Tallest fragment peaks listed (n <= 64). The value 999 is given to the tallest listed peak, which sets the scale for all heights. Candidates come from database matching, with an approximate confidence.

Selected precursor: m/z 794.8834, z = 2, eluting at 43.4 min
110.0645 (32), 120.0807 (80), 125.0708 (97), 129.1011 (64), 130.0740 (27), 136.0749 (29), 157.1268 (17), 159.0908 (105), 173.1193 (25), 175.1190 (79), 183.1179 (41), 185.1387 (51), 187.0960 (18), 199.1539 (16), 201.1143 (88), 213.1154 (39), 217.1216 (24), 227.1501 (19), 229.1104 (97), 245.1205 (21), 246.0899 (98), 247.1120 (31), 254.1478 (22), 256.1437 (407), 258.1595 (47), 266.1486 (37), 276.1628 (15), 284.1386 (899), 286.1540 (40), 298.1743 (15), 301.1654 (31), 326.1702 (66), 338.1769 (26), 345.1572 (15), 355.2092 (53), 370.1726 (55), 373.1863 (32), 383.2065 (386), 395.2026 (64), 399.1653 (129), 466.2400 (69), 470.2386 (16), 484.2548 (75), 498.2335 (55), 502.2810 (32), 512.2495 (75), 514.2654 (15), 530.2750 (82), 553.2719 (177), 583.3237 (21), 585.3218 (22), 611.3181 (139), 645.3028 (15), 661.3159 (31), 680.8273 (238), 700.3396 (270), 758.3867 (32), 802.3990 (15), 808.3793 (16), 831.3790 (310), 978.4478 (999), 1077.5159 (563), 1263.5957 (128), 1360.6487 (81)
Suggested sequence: LDPWVFMFSAGYR
Conf.: very strong, 99%
Other contenders: none found
Mods: none
Theoretical neutral mass: 1587.7544 Da
Mass error: -1.4 ppm
Intensity explained: 83%
Bond coverage: 10 of 12
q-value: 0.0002
Protein: Outer membrane protein W (ompW, P0A915)
Residues: 199-211
Organism: Escherichia coli
Precursor neutral mass: 1587.752 Da
Residues the ladder does not order: L1-D2, G11-Y12
Labelled peaks: Imm-F at 120.0807, Imm-Y at 136.0749, Imm-W at 159.0908, y1 at 175.1190, int(PW-CO) at 256.1437, int(WV-CO) at 258.1595, int(PW) at 284.1386, int(WV) at 286.1540, a3 at 298.1743, b3 at 326.1702, int(PWV) at 383.2065, y3 at 395.2026, int(DPW) at 399.1653, y4 at 466.2400, a4 at 484.2548, int(DPWV) at 498.2335, b4 at 512.2495, int(PWVF) at 530.2750, y5 at 553.2719, a5 at 583.3237, b5 at 611.3181, int(PWVFM) at 661.3159, y11^2 at 680.8273, y6 at 700.3396, b6 at 758.3867, int(PWVFMF) at 808.3793, y7 at 831.3790, y8 at 978.4478, y9 at 1077.5159, y10 at 1263.5957, y11 at 1360.6487

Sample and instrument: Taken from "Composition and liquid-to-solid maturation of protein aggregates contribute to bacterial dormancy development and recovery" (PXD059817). Sampled organism(s): Escherichia coli. Recorded for this sample: material: cells; extract: insoluble protein aggregates (detergent-washed pellet). Proteins were subjected to digestion with trypsin. The spectra were recorded on Q Exactive HF.